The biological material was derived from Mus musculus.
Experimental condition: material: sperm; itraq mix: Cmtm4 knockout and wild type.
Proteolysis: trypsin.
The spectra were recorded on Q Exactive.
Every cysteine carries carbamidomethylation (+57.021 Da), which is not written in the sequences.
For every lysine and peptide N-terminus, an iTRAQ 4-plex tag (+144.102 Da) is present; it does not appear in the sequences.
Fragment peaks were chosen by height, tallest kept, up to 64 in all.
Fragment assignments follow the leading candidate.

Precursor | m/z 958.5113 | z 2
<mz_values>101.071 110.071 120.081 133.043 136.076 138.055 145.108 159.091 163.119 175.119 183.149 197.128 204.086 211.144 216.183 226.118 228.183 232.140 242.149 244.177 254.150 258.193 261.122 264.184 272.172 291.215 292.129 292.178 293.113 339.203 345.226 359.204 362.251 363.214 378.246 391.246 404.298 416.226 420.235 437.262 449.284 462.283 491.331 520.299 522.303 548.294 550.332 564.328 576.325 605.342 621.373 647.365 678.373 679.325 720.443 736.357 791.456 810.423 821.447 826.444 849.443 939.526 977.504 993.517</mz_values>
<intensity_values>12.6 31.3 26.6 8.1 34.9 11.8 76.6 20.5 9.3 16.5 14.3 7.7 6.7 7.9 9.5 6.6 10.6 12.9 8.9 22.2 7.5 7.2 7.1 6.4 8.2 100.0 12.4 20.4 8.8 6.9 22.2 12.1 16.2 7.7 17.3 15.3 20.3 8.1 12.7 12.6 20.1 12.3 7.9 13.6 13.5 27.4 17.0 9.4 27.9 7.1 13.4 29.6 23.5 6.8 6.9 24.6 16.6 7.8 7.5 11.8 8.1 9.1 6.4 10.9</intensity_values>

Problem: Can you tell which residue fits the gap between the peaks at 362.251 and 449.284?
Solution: A gap of 87.033 fits serine (S), residue mass 87.032.

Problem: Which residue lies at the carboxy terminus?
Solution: K, that is, lysine.

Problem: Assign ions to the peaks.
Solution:
291.215 → y1
362.251 → y2
449.284 → y3
550.332 → y4
826.444 → y6
939.526 → y7
292.178 → b1
363.214 → b2
420.235 → b3
548.294 → b4
736.357 → b6
849.443 → b7
977.504 → b8
345.226 → y2-17
264.184 → a1
520.299 → a4
821.447 → a7
101.071 → imm(Q)
120.081 → imm(F)
145.108 → intact tag

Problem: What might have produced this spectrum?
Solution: FAGQMGIQLFETSAK (prob. 99%)

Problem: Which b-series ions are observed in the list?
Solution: b1, b2, b3, b4, b6, b7 and b8.

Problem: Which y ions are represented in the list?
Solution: y1, y2, y3, y4, y6 and y7.